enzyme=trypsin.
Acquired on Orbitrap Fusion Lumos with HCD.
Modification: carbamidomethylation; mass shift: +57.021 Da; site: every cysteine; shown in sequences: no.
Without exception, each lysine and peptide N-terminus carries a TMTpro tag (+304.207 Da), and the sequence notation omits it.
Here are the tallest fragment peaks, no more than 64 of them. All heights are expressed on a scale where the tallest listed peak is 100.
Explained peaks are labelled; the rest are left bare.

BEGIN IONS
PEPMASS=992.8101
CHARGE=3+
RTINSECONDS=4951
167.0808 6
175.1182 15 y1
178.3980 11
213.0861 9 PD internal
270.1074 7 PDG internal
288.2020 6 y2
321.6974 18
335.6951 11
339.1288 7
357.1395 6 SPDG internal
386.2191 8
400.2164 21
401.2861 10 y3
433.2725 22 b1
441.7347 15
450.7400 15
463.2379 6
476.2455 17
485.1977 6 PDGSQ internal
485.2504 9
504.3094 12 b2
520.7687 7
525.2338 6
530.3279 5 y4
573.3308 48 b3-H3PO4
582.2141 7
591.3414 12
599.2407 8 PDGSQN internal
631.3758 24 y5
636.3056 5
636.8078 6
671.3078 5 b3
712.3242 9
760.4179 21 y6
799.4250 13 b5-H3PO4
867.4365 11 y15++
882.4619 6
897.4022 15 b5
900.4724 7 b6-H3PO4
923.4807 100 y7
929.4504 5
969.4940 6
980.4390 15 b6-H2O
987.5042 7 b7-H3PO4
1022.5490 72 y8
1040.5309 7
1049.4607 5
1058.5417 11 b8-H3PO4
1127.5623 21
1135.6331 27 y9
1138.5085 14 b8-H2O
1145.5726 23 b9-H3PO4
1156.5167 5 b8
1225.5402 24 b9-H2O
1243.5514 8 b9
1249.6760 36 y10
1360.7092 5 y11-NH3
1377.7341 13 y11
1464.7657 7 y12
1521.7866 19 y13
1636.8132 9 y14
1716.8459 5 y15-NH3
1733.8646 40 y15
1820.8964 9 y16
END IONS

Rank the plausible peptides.
QAS(ph)PETSASPDGSQNLVYETELLR (firm)

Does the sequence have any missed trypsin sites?
Missed sites: 0.

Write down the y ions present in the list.
y1, y2, y3, y4, y5, y6, y7, y8, y9, y10, y11, y12, y13, y14, y15 and y16.